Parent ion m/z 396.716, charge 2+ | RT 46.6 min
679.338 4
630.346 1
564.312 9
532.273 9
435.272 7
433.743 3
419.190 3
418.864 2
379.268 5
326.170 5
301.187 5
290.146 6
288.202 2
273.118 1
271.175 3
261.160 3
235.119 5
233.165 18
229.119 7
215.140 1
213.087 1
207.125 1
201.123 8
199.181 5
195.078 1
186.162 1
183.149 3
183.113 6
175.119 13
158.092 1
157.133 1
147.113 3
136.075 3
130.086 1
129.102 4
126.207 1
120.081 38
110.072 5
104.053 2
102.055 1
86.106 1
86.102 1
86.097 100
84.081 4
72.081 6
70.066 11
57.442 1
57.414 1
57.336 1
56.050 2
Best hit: FISSPNK
Confidence: 40%
Lower-ranked matches: none found
Neutral mass: 791.417 Da
Annotated peaks:
ion	m/z
y1	147.113
b2	261.160
b5	532.273
y1-H2O	129.102
y1-NH3	130.086
a2	233.165
int. IS-H2O	183.113
int. IS	201.123
imm(P)	70.066
imm(K-NH3)	84.081
imm(L/I)	86.097
imm(F)	120.081

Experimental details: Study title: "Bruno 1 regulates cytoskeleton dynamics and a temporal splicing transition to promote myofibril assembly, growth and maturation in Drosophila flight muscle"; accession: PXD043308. organism=Drosophila melanogaster. Conditions of this sample: material: flight muscle. Digestion protease: trypsin. The fragmentation method was HCD, and the measurements were made on Q Exactive HF.